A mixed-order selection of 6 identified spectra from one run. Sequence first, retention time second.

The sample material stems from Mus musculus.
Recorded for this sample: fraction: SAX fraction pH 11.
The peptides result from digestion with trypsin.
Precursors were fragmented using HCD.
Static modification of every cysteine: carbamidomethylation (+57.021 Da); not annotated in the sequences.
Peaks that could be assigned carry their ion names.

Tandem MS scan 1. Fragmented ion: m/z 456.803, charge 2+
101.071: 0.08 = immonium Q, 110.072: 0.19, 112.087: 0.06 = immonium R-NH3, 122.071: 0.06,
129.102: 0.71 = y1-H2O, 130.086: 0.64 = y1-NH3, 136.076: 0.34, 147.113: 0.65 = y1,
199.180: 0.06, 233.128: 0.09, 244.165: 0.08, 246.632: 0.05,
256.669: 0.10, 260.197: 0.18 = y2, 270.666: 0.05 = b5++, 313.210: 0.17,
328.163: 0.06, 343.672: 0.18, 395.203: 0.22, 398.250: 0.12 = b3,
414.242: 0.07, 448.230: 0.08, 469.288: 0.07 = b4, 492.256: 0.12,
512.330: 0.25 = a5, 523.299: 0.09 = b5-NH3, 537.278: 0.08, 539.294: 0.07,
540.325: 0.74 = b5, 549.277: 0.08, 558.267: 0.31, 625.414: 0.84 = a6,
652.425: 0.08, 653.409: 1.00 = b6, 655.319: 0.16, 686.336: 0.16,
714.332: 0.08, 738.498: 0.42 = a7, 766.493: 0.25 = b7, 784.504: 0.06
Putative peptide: LQRAAILK
Certainty: 0.99
Probable co-eluting peptide: GAYREHPYGRY (3+), giving 395.203: y3 | 448.230: b4 | 558.267: y4 | 655.319: y5 | 714.332: b6
Recorded at 21.4 min

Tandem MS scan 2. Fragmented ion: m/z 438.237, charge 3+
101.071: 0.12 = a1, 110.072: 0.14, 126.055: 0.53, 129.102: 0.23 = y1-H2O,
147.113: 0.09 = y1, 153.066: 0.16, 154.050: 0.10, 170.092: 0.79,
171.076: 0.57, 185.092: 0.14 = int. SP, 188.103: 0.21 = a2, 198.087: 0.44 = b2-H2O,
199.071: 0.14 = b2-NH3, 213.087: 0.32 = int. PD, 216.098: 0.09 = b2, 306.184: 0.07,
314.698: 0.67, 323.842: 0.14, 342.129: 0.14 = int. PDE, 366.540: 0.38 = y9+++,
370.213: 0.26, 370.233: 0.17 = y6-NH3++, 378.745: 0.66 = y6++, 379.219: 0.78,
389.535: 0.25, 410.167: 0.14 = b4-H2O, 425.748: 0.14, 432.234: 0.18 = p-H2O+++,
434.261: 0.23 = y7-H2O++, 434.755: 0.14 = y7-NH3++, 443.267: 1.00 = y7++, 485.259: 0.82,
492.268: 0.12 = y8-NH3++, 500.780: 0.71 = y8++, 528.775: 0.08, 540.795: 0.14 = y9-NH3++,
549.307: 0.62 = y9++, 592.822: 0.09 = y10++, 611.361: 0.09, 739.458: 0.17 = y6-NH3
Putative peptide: QSPDEPLRSRK
Certainty: 0.99
Recorded at 9.8 min

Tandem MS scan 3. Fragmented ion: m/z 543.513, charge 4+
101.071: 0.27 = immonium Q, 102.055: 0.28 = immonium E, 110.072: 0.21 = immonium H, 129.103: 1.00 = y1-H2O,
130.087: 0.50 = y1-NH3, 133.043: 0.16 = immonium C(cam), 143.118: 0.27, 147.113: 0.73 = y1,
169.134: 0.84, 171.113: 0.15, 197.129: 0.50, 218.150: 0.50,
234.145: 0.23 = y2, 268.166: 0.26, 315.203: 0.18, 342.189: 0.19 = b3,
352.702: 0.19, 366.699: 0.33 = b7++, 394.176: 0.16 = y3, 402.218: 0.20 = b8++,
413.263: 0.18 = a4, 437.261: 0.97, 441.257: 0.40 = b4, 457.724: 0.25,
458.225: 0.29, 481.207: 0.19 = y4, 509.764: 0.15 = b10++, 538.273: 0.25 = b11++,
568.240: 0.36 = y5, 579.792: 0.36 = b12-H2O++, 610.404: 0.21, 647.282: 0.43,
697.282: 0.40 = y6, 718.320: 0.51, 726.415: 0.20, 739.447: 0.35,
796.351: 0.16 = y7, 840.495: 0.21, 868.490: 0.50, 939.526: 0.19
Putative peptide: RGQVPGHASQGTQAVESSCSK
Certainty: 0.99
Recorded at 19.5 min

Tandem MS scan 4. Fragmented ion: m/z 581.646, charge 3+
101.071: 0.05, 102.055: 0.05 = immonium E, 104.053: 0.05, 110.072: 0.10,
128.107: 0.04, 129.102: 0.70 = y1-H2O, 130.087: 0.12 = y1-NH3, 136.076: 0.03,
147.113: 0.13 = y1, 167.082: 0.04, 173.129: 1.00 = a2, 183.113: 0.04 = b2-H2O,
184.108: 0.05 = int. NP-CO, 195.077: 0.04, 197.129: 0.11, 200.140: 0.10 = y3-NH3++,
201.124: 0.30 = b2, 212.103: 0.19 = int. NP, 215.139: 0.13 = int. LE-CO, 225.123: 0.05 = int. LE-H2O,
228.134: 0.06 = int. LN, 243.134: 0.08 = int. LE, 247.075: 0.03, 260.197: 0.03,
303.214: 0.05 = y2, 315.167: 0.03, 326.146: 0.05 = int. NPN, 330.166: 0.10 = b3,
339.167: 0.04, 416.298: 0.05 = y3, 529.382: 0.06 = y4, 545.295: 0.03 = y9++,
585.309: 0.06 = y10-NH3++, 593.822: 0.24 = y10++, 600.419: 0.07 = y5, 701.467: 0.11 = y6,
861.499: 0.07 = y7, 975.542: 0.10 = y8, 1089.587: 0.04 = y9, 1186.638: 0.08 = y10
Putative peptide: SLELNPNNCTALLRK
Certainty: 0.99
Recorded at 81.2 min

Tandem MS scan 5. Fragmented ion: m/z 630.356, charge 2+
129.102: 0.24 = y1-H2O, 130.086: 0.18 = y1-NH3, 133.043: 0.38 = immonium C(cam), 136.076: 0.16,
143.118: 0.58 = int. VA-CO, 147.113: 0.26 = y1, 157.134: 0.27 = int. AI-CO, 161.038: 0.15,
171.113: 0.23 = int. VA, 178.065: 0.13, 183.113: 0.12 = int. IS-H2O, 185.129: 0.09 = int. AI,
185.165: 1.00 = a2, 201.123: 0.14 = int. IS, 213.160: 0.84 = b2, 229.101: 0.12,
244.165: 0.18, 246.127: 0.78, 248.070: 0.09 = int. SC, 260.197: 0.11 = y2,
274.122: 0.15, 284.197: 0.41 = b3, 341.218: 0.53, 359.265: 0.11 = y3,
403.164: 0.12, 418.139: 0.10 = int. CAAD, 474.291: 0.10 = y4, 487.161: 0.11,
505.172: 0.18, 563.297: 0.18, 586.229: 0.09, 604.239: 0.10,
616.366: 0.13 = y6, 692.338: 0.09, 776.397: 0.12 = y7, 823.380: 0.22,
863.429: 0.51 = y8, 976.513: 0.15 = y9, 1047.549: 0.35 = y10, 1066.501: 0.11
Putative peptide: IVAISCAADVLK
Certainty: 0.99
Recorded at 92.1 min

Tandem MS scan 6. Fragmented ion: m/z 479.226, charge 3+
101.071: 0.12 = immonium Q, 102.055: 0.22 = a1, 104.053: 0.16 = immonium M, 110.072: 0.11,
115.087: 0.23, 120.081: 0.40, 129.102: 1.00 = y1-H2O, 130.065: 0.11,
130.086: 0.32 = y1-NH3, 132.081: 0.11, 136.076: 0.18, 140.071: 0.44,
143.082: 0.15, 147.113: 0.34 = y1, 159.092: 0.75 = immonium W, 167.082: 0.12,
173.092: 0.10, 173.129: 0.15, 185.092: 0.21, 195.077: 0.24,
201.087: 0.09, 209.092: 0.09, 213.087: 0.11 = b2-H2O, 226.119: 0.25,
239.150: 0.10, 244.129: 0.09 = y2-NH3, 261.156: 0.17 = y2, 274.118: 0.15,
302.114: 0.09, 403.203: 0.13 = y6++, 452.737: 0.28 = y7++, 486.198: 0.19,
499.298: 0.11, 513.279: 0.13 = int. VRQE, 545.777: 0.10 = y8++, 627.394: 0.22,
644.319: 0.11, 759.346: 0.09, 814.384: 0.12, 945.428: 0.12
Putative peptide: ETDWVRQEMNK
Certainty: 0.99
Recorded at 52.9 min